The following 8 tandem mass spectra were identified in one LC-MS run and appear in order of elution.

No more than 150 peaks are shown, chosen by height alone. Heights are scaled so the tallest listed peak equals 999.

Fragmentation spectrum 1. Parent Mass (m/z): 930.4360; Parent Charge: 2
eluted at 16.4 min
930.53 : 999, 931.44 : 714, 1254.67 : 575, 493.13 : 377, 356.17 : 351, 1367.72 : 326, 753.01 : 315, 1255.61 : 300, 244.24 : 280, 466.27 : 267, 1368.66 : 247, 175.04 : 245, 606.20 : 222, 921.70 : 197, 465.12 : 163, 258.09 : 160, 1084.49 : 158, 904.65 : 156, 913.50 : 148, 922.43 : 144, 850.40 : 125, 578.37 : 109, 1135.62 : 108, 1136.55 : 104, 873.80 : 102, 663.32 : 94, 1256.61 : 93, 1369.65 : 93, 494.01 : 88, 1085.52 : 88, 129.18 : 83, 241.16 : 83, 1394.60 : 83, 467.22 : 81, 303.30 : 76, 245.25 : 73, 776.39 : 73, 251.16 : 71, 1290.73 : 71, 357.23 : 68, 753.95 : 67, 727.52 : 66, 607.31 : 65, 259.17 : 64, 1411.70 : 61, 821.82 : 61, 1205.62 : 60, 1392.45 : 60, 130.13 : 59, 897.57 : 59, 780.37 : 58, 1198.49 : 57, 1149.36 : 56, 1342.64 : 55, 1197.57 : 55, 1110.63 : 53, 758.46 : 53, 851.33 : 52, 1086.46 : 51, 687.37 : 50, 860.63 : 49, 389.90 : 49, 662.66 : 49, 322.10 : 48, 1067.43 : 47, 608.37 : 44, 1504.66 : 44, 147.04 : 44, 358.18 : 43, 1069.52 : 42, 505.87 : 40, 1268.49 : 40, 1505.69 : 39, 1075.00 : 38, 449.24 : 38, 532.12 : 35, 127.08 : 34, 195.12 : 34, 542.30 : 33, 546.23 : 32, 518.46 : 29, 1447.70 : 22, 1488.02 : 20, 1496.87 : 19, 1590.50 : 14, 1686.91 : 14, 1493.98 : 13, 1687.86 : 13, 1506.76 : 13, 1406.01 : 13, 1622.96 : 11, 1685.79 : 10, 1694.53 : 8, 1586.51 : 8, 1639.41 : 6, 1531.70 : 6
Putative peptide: DCHHLGIQNNFDYKR, probable
Annotated peaks: 175.04 = y1, 303.30 = y2, 356.17 = b3, 357.23 = b3+i, 449.24 = y3-NH3, 465.12 = a4, 466.27 = y3, 467.22 = y3+i, 493.13 = b4, 494.01 = b4+i, 606.20 = b5, 607.31 = b5+i, 663.32 = b6, 753.01 = y12²⁺, 776.39 = b7, 921.70 = precursor-H2O²⁺, 1067.43 = y8-NH3, 1084.49 = y8, 1085.52 = y8+i, 1197.57 = y9, 1254.67 = y10, 1255.61 = y10+i, 1367.72 = y11, 1368.66 = y11+i, 1394.60 = b12, 1504.66 = y12, 1505.69 = y12+i, 1685.79 = b14

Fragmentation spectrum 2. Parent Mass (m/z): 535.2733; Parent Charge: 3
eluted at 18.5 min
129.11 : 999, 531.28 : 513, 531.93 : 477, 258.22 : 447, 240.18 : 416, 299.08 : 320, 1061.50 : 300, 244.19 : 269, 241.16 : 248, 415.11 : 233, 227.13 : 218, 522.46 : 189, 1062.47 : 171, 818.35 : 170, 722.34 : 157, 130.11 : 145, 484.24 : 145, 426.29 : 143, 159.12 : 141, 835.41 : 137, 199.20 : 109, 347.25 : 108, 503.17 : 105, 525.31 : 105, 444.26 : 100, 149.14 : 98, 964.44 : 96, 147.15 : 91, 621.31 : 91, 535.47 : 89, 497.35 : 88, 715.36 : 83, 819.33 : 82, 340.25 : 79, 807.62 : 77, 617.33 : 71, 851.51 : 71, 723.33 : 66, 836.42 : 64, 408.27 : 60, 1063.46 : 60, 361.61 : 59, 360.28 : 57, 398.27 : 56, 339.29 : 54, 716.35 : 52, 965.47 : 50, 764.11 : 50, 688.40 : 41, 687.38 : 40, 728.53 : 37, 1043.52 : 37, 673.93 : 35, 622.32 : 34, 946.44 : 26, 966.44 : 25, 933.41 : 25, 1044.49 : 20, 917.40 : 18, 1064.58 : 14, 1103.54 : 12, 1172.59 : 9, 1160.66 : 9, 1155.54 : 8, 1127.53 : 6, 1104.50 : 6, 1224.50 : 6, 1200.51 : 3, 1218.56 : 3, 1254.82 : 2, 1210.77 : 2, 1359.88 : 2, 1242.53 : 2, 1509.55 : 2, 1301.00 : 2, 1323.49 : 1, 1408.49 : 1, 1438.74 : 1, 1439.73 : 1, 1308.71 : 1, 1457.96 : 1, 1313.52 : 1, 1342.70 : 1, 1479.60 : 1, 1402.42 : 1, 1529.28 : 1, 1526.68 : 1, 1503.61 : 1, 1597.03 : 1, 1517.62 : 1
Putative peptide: EKWVPEITHHCPK, probable
Annotated peaks: 129.11 = y1-H2O, 147.15 = y1, 159.12 = immonium W, 227.13 = y2-NH3, 240.18 = b2-H2O, 244.19 = y2, 258.22 = b2, 347.25 = y3, 361.61 = y6²⁺, 426.29 = b3-H2O, 444.26 = b3, 484.24 = y4, 522.46 = y9-H2O²⁺, 525.31 = b4-H2O, 531.28 = y9²⁺, 621.31 = y5, 673.93 = y11²⁺, 722.34 = y6, 723.33 = y6+i, 818.35 = y7-NH3, 819.33 = y7-NH3+i, 835.41 = y7, 836.42 = y7+i, 946.44 = y8-H2O, 964.44 = y8, 1043.52 = y9-H2O, 1061.50 = y9, 1062.47 = y9+i

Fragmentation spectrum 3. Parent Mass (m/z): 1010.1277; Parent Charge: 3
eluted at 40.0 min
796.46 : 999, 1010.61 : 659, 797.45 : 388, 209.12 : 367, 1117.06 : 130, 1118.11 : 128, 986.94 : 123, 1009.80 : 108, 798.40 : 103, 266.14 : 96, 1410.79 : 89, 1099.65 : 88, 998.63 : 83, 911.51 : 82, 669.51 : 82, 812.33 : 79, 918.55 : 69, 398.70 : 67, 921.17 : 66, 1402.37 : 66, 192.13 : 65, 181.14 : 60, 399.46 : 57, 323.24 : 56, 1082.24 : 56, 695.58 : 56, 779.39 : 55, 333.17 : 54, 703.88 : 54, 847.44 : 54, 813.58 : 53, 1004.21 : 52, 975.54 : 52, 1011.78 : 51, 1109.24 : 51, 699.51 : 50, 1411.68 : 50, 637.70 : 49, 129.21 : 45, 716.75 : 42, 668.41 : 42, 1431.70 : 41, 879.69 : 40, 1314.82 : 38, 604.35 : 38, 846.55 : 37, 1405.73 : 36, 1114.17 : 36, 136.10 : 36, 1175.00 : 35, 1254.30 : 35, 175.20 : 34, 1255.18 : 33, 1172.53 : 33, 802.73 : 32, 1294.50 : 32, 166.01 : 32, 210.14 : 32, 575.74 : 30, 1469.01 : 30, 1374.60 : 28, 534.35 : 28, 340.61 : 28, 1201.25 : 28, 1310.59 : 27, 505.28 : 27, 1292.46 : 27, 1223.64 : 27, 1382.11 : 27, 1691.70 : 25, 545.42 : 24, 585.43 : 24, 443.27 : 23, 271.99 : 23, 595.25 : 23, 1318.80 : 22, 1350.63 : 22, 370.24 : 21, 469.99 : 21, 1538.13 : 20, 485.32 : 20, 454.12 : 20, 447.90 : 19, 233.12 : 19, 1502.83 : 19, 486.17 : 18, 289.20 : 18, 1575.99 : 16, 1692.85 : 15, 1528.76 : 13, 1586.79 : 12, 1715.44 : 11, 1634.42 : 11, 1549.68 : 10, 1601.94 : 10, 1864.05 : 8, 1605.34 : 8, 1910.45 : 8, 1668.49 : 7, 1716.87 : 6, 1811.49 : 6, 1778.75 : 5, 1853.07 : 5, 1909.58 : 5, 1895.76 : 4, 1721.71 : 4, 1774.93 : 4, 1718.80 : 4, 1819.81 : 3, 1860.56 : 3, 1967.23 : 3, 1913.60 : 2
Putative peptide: AHGGPNFMMHSGISQASEYDDPPGLREK, confident
Mass error: +0.3 ppm | Matched intensity: 46% | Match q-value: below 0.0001 | Residues the ladder does not order: P5-N6, F7-M8, M9-I13, S14-A16, S17-D20, P23-G24, L25-K28
Annotated peaks: 129.21 = y1-H2O, 136.10 = immonium Y, 181.14 = a2, 209.12 = b2, 266.14 = b3, 323.24 = b4, 398.70 = y7²⁺, 534.35 = b6, 545.42 = y4, 585.43 = y5-NH3, 669.51 = b13²⁺, 699.51 = y6, 796.46 = y7, 797.45 = y7+i, 846.55 = y15²⁺, 911.51 = y8, 986.94 = y27³⁺, 1109.24 = y20²⁺, 1117.06 = b21²⁺, 1172.53 = y10-NH3, 1382.11 = y25²⁺, 1405.73 = y12, 1410.79 = y26²⁺, 1691.70 = y15, 1692.85 = y15+i

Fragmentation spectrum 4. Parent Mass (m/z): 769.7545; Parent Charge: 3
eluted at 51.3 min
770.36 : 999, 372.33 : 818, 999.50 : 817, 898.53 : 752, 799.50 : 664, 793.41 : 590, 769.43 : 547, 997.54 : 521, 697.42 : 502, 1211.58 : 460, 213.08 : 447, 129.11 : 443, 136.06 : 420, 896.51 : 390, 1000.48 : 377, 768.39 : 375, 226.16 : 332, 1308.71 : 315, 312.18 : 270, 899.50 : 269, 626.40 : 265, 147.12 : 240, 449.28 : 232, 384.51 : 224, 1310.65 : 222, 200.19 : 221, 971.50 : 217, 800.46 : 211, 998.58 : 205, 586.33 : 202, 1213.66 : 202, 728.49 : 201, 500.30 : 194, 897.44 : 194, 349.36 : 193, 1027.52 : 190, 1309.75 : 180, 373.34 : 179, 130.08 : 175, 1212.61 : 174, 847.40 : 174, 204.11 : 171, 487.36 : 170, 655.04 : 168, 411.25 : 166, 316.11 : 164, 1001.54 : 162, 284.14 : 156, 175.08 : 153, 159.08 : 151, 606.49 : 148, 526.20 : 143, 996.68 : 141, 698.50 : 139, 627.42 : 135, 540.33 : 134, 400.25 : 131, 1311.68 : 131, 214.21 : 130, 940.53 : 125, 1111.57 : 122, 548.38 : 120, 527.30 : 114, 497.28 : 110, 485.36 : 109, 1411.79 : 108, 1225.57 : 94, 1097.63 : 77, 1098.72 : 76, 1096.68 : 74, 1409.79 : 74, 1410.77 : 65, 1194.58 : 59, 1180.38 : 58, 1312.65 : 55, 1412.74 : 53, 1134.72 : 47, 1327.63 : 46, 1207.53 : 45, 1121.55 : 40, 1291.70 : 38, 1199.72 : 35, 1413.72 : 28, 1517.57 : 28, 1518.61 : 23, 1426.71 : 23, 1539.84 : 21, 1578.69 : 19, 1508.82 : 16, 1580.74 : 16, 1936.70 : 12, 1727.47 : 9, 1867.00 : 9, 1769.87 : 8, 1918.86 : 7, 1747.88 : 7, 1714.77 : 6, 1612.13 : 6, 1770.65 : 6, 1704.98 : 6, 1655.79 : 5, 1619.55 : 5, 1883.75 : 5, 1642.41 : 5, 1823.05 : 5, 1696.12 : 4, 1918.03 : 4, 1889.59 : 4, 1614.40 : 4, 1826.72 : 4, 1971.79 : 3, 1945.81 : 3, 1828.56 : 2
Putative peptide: RVQIEAAQCPDVVVAQIDPKK, probable
Annotated peaks: 129.11 = a1 or y1-H2O, 147.12 = y1, 349.36 = b6²⁺, 372.33 = y3, 373.34 = y3+i, 400.25 = y7²⁺, 487.36 = y4, 497.28 = b4, 500.30 = b9²⁺, 606.49 = y11²⁺ or b11²⁺, 626.40 = b5, 627.42 = b5+i, 655.04 = y12²⁺, 697.42 = b6, 698.50 = b6+i, 728.49 = y6, 799.50 = y7, 800.46 = y7+i, 896.51 = b8, 897.44 = b8+i, 898.53 = y8, 899.50 = y8+i, 971.50 = a9, 997.54 = y9, 998.58 = y9+i, 999.50 = b9, 1000.48 = b9+i, 1096.68 = y10, 1211.58 = b11, 1212.61 = b11+i, 1291.70 = y12-NH3, 1308.71 = y12, 1309.75 = y12+i, 1310.65 = b12, 1311.68 = b12+i, 1409.79 = b13, 1410.77 = b13+i, 1411.79 = y13, 1412.74 = y13+i, 1508.82 = b14, 1539.84 = y14

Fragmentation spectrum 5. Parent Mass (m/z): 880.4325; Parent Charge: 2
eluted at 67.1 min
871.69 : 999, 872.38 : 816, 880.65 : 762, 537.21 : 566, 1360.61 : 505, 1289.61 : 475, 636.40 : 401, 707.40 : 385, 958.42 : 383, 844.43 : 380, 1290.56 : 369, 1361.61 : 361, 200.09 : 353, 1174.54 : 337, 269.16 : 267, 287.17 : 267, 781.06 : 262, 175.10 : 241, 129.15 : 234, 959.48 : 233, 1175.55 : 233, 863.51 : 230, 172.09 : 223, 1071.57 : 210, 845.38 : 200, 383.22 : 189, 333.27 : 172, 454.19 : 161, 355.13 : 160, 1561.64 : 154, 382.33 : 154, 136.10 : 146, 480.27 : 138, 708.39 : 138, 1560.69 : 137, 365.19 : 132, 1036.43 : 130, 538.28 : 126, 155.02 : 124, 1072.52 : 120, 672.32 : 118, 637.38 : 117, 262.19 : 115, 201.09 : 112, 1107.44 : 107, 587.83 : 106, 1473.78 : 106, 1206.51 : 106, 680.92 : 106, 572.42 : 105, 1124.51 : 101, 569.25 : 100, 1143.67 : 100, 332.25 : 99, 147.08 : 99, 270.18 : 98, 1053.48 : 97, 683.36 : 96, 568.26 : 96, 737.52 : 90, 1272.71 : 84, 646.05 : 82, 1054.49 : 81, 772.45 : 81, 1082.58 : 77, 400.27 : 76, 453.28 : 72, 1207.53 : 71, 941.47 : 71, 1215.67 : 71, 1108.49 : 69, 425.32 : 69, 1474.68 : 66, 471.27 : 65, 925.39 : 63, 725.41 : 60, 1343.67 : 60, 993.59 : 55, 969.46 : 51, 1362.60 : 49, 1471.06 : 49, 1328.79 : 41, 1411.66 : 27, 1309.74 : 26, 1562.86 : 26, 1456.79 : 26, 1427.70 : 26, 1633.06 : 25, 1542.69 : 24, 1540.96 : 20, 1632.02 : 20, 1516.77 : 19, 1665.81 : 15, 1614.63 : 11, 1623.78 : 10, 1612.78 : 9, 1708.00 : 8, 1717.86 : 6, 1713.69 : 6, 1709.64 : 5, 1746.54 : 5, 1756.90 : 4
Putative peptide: QASLADCLNHAVGFASR, probable
Annotated peaks: 172.09 = a2, 175.10 = y1, 200.09 = b2, 262.19 = y2, 269.16 = b3-H2O, 287.17 = b3, 333.27 = y3, 382.33 = b4-H2O, 383.22 = b4-NH3, 400.27 = b4, 453.28 = b5-H2O, 454.19 = b5-NH3, 471.27 = b5, 480.27 = y4, 537.21 = y5, 538.28 = y5+i, 568.26 = b6-H2O, 569.25 = b6-NH3, 587.83 = y11²⁺, 636.40 = y6, 637.38 = y6+i, 672.32 = b7-NH3, 680.92 = y13²⁺, 707.40 = y7, 708.39 = y7+i, 737.52 = y14²⁺, 781.06 = y15²⁺, 844.43 = y8, 845.38 = y8+i, 871.69 = precursor-H2O²⁺, 872.38 = precursor-NH3²⁺, 941.47 = y9-NH3, 958.42 = y9, 959.48 = y9+i, 1036.43 = b10-NH3, 1053.48 = b10, 1071.57 = y10, 1072.52 = y10+i, 1107.44 = b11-NH3, 1108.49 = b11-NH3+i, 1124.51 = b11, 1174.54 = y11, 1175.55 = y11+i, 1206.51 = b12-NH3, 1207.53 = b12-NH3+i, 1289.61 = y12, 1290.56 = y12+i, 1343.67 = y13-NH3, 1360.61 = y13, 1361.61 = y13+i, 1427.70 = b14, 1456.79 = y14-NH3, 1473.78 = y14, 1474.68 = y14+i, 1542.69 = y15-H2O, 1560.69 = y15, 1561.64 = y15+i

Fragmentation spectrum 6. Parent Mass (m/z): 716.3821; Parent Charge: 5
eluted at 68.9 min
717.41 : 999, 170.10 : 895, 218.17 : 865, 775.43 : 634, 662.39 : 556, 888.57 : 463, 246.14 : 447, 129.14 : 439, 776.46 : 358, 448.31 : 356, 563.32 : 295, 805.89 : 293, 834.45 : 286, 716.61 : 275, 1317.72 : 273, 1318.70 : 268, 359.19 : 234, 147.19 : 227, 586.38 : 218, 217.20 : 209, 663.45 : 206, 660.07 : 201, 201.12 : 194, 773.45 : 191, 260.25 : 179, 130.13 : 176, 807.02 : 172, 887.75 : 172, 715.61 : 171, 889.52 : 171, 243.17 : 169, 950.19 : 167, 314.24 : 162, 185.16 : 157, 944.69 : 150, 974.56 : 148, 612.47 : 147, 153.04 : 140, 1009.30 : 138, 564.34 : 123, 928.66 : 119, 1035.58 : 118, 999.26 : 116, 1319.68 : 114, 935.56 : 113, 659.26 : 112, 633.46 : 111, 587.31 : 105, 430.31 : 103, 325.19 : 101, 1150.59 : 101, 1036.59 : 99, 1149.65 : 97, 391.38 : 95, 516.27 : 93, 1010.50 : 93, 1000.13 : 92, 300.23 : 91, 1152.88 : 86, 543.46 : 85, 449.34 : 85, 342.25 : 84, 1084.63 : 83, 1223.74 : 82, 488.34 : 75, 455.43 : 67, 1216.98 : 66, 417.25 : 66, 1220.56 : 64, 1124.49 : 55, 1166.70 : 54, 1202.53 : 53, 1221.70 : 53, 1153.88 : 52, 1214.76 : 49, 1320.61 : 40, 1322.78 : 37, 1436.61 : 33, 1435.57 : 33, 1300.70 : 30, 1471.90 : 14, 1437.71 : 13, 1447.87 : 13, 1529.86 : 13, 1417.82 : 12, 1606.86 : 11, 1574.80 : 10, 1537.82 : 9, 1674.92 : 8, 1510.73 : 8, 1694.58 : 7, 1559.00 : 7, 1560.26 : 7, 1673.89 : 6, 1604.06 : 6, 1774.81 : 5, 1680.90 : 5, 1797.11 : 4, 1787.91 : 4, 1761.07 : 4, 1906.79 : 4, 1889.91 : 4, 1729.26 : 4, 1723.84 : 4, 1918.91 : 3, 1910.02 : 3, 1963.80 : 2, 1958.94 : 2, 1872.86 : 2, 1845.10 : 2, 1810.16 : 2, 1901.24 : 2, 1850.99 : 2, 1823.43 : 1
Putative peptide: NMLEAVHTIHQHGIVHSDLKPANFLIVDGMLK, confident
Mass error: +1.2 ppm | Matched intensity: 51% | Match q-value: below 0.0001 | Residues the ladder does not order: N1-M2, A5-V6, T8-H10, H12-I14, S17-K20
Annotated peaks: 129.14 = y1-H2O, 147.19 = y1, 218.17 = a2, 243.17 = y2-NH3, 246.14 = b2, 260.25 = y2, 342.25 = b3-NH3, 359.19 = b3, 391.38 = y3, 430.31 = y4-H2O, 448.31 = y4, 449.34 = y4+i, 488.34 = b4, 563.32 = y5, 564.34 = y5+i, 633.46 = y17³⁺, 662.39 = y6, 663.45 = y6+i, 775.43 = y7, 776.46 = y7+i, 888.57 = y8, 889.52 = y8+i, 928.66 = y25³⁺, 935.56 = b25³⁺, 974.56 = y26³⁺, 999.26 = y18²⁺, 1035.58 = y9, 1149.65 = y10, 1152.88 = y21²⁺, 1216.98 = y22²⁺, 1220.56 = y11, 1221.70 = y11+i, 1300.70 = y12-NH3, 1317.72 = y12, 1318.70 = y12+i, 1680.90 = b15, 1761.07 = y16

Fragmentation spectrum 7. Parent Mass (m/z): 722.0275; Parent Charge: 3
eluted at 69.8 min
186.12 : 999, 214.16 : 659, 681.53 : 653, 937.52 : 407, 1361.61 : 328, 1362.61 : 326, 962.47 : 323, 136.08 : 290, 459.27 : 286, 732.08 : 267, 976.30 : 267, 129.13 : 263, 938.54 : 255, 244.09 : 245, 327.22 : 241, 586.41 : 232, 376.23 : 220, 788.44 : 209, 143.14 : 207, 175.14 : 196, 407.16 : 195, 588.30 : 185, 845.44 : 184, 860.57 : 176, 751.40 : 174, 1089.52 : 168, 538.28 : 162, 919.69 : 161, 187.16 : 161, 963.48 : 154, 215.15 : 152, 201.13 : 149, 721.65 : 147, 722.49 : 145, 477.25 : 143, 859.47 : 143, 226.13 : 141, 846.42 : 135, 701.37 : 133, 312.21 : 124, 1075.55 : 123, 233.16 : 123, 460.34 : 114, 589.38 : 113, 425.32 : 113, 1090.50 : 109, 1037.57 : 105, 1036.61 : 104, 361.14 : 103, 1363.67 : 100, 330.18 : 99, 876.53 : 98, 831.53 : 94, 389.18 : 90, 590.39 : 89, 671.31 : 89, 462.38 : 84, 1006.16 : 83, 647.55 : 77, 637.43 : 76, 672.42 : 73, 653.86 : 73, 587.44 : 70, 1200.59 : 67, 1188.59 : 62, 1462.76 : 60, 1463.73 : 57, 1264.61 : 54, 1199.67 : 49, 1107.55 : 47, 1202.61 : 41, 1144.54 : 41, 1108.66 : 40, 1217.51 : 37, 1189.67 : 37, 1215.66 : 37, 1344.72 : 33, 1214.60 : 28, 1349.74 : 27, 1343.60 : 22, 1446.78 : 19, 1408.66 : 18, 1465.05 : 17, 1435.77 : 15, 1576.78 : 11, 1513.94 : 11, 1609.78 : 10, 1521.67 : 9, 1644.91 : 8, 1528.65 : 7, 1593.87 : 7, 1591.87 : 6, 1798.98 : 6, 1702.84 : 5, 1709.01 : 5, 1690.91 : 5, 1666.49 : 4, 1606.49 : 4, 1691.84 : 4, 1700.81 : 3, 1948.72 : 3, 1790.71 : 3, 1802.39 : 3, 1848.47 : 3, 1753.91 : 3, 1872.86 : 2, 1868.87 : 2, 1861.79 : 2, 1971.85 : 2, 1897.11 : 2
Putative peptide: MRGVESQGMLLCASIEGINR, probable
Annotated peaks: 175.14 = y1, 327.22 = b3-H2O, 459.27 = y4, 460.34 = y4+i, 538.28 = y10²⁺, 588.30 = y5, 701.37 = y6, 788.44 = y7, 845.44 = b8, 859.47 = y8, 962.47 = y9, 963.48 = y9+i, 976.30 = b9, 1075.55 = y10, 1089.52 = b10, 1090.50 = b10+i, 1188.59 = y11, 1189.67 = y11+i, 1202.61 = b11, 1463.73 = b14, 1576.78 = b15, 1591.87 = y15

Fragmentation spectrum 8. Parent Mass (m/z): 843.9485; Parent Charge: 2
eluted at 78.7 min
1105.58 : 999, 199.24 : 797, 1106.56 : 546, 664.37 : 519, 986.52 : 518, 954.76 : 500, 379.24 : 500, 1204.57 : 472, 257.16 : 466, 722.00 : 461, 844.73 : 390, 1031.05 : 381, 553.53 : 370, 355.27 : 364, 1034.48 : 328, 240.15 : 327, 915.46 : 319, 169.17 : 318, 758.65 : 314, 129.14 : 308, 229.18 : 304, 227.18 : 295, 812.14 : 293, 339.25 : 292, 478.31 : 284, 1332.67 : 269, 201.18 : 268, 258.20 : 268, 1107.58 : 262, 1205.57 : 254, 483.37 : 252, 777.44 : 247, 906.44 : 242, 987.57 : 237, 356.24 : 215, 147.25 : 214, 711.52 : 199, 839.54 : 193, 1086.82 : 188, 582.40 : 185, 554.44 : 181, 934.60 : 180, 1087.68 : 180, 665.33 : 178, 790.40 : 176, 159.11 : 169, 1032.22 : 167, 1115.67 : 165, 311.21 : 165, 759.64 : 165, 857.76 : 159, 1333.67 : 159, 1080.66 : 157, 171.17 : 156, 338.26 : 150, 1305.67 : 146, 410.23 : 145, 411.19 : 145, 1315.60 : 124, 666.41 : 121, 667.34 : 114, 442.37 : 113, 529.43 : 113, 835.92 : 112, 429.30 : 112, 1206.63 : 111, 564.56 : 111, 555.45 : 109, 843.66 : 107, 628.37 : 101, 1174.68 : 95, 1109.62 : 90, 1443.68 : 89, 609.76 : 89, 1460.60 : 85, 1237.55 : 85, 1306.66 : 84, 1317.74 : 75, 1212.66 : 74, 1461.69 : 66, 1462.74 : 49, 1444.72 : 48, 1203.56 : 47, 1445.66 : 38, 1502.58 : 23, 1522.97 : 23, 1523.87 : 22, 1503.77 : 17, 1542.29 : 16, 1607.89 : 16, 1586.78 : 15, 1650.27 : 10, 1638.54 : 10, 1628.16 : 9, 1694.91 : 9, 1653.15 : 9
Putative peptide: LIQQVAQEIWVCEK, probable
Annotated peaks: 129.14 = y1-H2O, 147.25 = y1, 159.11 = immonium W, 199.24 = a2, 227.18 = b2, 338.26 = b3-NH3, 355.27 = b3, 379.24 = y3, 478.31 = y4, 483.37 = b4, 553.53 = y9²⁺, 582.40 = b5, 664.37 = y5, 665.33 = y5+i, 777.44 = y6, 906.44 = y7, 1034.48 = y8, 1105.58 = y9, 1106.56 = y9+i, 1204.57 = y10, 1205.57 = y10+i, 1332.67 = y11, 1333.67 = y11+i, 1443.68 = y12-NH3, 1444.72 = y12-NH3+i, 1522.97 = b13-H2O

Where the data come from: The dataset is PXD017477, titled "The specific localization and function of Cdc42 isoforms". The sample was sourced from Homo sapiens. The sample: strain: HEK; material: cell lysate; extract: GFP-Trap immunoprecipitation, on-bead trypsin/LysC digest; time: 2 days after transfection. Enzymatic digestion was performed using trypsin. Acquired on Orbitrap Fusion with HCD. Fragment m/z values are accurate only to about 0.5.